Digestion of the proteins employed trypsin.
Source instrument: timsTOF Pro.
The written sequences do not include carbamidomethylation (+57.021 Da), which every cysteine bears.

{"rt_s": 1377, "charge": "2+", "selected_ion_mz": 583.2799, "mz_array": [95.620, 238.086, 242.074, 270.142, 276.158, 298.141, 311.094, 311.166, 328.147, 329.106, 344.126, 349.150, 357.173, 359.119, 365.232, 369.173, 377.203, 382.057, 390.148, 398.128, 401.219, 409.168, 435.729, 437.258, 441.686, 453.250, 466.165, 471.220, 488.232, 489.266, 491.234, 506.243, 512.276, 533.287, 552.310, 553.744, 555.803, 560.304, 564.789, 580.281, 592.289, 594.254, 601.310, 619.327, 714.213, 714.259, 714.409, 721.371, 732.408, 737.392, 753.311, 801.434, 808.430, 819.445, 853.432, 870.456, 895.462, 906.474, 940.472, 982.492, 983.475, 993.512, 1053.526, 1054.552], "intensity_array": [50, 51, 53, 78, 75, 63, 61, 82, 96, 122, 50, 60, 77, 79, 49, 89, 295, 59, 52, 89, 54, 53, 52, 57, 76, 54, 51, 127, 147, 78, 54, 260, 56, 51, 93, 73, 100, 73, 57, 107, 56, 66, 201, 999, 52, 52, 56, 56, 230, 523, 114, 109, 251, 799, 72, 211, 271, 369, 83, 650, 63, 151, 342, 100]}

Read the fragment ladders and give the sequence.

Since the precursor at m/z 583.2799 has charge 2+, its neutral mass is 1164.545 Da.

The y series is read from the C-terminus and starts from water plus a proton (19.018):
y2 276.158: +257.140 = a gap that may be E + K, or R + T (this step gives no order)
y3 377.203: +101.045 = T
y4 506.243: +129.040 = E
y5 619.327: +113.084 = L/I
y6 732.408: +113.081 = L/I
y7 819.445: +87.037 = S
y8 906.474: +87.029 = S
y9 993.512: +87.038 = S
Last y -> MH+ (whole peptide): 172.04 = a gap that may be D + G (this step gives no order)

What the steps support is (172.04 Da)SSSLLET(257.140 Da); they leave the rest open. L stands for leucine or isoleucine, which have the same mass.

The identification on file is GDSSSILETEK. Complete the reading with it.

- GD: calculated 172.048, observed 172.04
- EK: calculated 257.138, observed 257.140
The peptide's calculated mass is 1164.551 Da.

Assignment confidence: 0.99
What each peak is: 242.074 = b3-H2O | 276.158 = y2 | 329.106 = b4-H2O | 377.203 = y3 | 401.219 = y7-H2O 2+ | 488.232 = y4-H2O | 506.243 = y4 | 601.310 = y5-H2O | 619.327 = y5 | 714.409 = y6-H2O | 732.408 = y6 | 801.434 = y7-H2O | 819.445 = y7 | 906.474 = y8 | 993.512 = y9